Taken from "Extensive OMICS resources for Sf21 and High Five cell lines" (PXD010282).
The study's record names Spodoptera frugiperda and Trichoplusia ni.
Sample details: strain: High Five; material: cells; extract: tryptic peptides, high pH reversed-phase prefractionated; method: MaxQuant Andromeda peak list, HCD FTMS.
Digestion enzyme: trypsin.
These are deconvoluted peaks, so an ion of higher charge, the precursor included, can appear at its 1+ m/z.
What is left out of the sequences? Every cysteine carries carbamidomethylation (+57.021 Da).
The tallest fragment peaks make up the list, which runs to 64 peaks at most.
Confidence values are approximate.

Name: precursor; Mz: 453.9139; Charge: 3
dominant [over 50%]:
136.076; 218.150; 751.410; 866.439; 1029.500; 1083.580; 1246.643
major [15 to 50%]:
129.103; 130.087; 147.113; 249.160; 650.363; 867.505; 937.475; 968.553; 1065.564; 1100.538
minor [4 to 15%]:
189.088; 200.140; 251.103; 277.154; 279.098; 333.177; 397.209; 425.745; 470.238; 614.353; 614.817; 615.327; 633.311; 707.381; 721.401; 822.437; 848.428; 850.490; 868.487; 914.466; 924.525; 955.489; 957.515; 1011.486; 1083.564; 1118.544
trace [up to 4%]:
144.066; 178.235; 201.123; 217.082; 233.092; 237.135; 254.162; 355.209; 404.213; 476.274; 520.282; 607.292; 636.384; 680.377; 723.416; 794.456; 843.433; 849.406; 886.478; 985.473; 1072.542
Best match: LYDTPRPLADAK
Chance of being right: 99%
Other candidates: none close
Theoretical neutral mass: 1358.7194 Da | Precursor error: +0.3 ppm | Explained intensity: 60% | Bond coverage: 10 of 11 | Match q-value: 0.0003 | Source protein: Talin-1 isoform X1 (LOC113499982, A0A7E5W6Y1) | Taxon: Trichoplusia ni | Measured neutral mass: 1358.720 Da | Order taken from the database: P5-R6
Fragment annotation:
* 147.113 = y1+ +K
* 218.150 = y2+ +A
* 333.177 = y3+ +D
* 404.213 = y4+ +A
* 614.353 = y6+ +PL
* 867.505 = y8+ +PR
* 968.553 = y9+ +T
* 1083.580 = y10+ +D
* 1246.643 = y11+ +Y
* 277.154 = b2+ +LY
* 843.433 = b7+
* 129.103 = y1-H2O+
* 130.087 = y1-NH3+
* 200.140 = y2-H2O+
* 201.123 = y2-NH3+
* 425.745 = y8-NH3++
* 1065.564 = y10-H2O+
* 614.817 = y11-H2O++
* 249.160 = a2+
* 189.088 = DT-CO internal
* 217.082 = DT internal
* 251.103 = YD-CO internal
* 254.162 = PR internal
* 279.098 = YD internal
* 355.209 = TPR internal
* 397.209 = PLAD internal
* 470.238 = DTPR internal
* 650.363 = PRPLAD internal
* 136.076 = Imm-Y